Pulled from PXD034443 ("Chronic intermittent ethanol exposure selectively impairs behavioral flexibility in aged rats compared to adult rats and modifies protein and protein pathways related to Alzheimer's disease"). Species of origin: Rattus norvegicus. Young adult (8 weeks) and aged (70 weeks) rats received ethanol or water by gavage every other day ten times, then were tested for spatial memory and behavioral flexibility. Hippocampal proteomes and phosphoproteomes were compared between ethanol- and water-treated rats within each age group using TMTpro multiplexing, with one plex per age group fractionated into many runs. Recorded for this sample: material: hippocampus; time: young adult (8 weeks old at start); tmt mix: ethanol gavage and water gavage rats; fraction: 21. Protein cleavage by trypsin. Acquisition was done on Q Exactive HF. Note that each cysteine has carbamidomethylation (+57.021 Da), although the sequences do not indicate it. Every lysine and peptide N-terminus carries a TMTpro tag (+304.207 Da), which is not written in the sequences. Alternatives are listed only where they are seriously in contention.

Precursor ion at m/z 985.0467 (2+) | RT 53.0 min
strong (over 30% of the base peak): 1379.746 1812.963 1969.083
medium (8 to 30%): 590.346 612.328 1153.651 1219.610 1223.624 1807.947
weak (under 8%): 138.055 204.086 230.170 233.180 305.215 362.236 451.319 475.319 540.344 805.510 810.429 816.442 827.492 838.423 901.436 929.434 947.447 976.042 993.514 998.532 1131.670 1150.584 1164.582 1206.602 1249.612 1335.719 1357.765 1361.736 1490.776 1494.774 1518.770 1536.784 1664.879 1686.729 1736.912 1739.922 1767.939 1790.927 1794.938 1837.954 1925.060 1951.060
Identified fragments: [(451.319, "y1"), (805.510, "y5"), (1131.670, "y8"), (1379.746, "y10"), (1494.774, "y11"), (362.236, "b1"), (475.319, "b2"), (590.346, "b3"), (838.423, "b5"), (1164.582, "b8"), (1518.770, "b12"), (1361.736, "y10-H2O"), (810.429, "a5"), (1490.776, "a12"), (976.042, "precursor-H2O(2+)"), (1969.083, "precursor"), (305.215, "tag ion")]
Peptide call: GLDPEPTQPGTVK, carrying a sodium ion in place of a proton (+21.982 Da) at an undetermined site, probability 90%
From protein: Neural cell adhesion molecule 1 (Ncam1, A0A8I6ACD2); Protein's organism: Rattus norvegicus; Precursor neutral mass: 1968.079 Da